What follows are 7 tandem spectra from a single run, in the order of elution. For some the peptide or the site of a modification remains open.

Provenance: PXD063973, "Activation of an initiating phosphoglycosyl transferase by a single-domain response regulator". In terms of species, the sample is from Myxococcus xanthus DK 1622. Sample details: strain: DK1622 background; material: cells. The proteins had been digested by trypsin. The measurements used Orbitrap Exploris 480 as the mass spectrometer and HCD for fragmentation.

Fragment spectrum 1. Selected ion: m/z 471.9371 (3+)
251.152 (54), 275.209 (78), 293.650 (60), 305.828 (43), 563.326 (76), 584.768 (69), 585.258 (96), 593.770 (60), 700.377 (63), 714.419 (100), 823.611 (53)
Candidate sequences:
* HLAAIGHPVAGDKK (confidence 90%)
Annotated peaks: y2 (275.21), y7 (714.42), b2 (251.15), b6 (563.33), b7 (700.38)

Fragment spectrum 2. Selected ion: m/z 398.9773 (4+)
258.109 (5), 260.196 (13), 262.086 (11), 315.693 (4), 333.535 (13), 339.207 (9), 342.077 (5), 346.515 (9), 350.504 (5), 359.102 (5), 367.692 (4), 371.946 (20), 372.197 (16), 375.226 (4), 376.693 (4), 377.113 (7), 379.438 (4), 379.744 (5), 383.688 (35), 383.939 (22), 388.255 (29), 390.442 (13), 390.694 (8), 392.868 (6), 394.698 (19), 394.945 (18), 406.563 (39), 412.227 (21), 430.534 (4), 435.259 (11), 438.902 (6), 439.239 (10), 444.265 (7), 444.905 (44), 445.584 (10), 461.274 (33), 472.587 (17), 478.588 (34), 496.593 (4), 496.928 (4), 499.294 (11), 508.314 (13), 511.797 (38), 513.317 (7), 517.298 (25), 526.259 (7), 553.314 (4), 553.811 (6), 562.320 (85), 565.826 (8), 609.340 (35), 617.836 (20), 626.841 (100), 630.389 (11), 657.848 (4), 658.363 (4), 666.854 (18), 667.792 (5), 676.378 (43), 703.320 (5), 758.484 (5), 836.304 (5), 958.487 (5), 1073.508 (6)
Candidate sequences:
* AAVVETTGVRPHTVR (confidence 90%)
Annotated peaks: y8^2 (461.27), y9^2 (511.80), y10^2 (562.32), y11^2 (626.84), y12^2 (676.38), y10-H2O^2 (553.31), y10-NH3^2 (553.81), y11-H2O^2 (617.84)
Likely interfering peptide: C(+57.02)TDSDKEKIEGAIK [z=4] - y2 (260.20), b2 (262.09), b3 (377.11), y4 (388.26), y5 (517.30), b7 (836.30)

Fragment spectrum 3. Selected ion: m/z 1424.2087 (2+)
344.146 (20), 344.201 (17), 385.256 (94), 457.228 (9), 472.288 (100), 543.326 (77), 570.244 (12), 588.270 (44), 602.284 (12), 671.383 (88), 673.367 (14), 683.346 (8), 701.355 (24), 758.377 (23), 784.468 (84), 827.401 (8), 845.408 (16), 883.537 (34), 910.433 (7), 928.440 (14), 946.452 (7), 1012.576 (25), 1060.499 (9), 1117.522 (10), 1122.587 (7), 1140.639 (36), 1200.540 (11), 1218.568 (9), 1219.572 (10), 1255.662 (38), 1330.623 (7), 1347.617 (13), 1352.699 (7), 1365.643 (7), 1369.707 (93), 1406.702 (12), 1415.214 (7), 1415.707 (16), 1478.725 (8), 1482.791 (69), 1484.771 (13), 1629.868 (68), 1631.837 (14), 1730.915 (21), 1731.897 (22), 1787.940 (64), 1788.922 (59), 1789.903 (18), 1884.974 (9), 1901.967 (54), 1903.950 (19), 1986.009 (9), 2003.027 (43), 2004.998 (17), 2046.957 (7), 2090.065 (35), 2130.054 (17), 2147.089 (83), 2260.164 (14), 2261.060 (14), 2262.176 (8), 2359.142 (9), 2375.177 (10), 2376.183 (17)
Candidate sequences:
* MLVEDLGSTNGTFLNDQEVLQASPLR (confidence 99%)
Annotated peaks: y3 (385.26), y4 (472.29), y5 (543.33), y6 (671.38), y7 (784.47), y8 (883.54), y9 (1012.58), y10 (1140.64), y11 (1255.66), y12 (1369.71), y13 (1482.79), y14 (1629.87), y15 (1730.92), y16 (1787.94), y17 (1901.97), y18 (2003.03), y19 (2090.07), y20 (2147.09), y21 (2260.16), y22 (2375.18), b3 (344.20), b5 (588.27), b6 (701.36), b7 (758.38), b8 (845.41), b9 (946.45), b10 (1060.50), b11 (1117.52), b12 (1218.57), b13 (1365.64), b14 (1478.73), y18-NH3 (1986.01), y20-NH3 (2130.05), b6-H2O (683.35), b8-H2O (827.40), b9-H2O (928.44), b13-H2O (1347.62), prec-H2O^2 (1415.21), prec-NH3^2 (1415.71), internal VED (344.15), internal LVED (457.23), b12 13C (1219.57), y22 13C (2376.18)

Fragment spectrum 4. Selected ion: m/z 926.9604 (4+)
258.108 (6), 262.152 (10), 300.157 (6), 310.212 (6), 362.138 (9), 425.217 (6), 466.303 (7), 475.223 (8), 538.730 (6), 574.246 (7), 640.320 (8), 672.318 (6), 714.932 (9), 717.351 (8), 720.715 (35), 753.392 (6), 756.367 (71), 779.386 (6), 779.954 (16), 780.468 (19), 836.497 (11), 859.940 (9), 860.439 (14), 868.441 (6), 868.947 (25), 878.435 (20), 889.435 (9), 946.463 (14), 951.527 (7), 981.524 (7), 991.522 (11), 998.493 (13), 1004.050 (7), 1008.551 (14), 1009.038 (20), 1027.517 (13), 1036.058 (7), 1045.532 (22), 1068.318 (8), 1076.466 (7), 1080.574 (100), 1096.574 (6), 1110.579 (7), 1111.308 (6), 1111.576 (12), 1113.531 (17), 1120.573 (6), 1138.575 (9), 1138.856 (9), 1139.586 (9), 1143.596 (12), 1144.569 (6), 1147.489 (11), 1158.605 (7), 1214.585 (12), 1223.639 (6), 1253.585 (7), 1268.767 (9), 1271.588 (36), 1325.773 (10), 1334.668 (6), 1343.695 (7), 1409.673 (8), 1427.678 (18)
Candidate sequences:
* DAAQTSSESGAAAIEGVPPEADVATTADLLLLAAHEGR (confidence 60%)
Annotated peaks: y6 (640.32), y7 (753.39), y21^2 (1080.57), y21^3 (720.72), y23^2 (1158.61), b3 (258.11), b6 (574.25), b12 (1076.47), b13 (1147.49), internal IEG (300.16)
Likely interfering peptide: TMELLETAGVPVIGVGTDELPSFYSR [z=3] - y2 (262.15), b3 (362.14), y3 (425.22), b4 (475.22), b6 (717.35), y6 (756.37), b8 (889.44), y8 (998.49), y11 (1271.59), y13 (1427.68)

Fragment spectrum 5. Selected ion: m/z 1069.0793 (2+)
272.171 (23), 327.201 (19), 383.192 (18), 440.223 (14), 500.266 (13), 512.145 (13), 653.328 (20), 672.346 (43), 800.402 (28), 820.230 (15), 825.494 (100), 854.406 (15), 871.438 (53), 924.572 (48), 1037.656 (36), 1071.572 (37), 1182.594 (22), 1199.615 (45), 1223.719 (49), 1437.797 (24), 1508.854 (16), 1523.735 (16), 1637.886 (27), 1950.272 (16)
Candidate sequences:
* ADLTVEADVDALVPAAVAALGR (confidence 90%)
Annotated peaks: y9 (825.49), y10 (924.57), y11 (1037.66), y13 (1223.72), y15 (1437.80), y16 (1508.85), y17 (1637.89), b5 (500.27), b4-H2O (383.19)
Likely interfering peptide: INVYYLENANAEELASTLQSLAQGTGNAPR [z=3] - y2 (272.17), b3 (327.20), b5 (653.33), y7 (672.35), y8 (800.40), y9 (871.44), y12 (1199.62)

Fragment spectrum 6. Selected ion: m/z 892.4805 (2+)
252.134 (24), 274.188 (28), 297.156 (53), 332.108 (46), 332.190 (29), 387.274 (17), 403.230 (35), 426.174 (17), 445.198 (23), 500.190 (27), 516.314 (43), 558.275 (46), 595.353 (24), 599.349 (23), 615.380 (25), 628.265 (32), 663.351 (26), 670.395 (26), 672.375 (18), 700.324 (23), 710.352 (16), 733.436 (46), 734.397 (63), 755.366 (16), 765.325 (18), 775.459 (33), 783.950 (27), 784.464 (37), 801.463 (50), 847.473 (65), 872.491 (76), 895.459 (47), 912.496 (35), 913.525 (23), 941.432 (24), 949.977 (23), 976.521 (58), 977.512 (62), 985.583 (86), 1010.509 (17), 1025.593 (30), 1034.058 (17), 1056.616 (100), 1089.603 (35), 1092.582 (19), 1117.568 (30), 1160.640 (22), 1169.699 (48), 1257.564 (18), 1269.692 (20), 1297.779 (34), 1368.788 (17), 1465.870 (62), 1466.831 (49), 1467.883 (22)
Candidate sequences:
* GC(+57.02)TPAQLALAWVLAQGK (confidence 99%)
Annotated peaks: y3 (332.19), y4 (403.23), y5 (516.31), y6 (615.38), y7 (801.46), y8 (872.49), y9 (985.58), y10 (1056.62), y11 (1169.70), y12 (1297.78), y13 (1368.79), y14 (1465.87), y14^2 (733.44), y15^2 (783.95), internal PAQ (297.16)
Likely interfering peptide: TDDLLLSQPDTGEQALEIAEM(+15.99)LVR [z=3] - y2 (274.19), b3 (332.11), y3 (387.27), b5 (558.28), y5 (663.35), y7 (847.47), y10 (1160.64)

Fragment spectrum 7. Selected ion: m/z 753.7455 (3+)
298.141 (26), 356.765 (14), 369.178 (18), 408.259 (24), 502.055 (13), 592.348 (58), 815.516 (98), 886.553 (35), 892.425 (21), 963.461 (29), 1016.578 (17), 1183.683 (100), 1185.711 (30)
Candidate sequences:
* YIAMAGGEVALPAEAPVFALLR (confidence 60%)
Annotated peaks: y7 (815.52), y7^2 (408.26), y8 (886.55), y11 (1183.68), y11^2 (592.35), b9 (892.43), b10 (963.46), internal PAE (298.14), internal PAEA (369.18)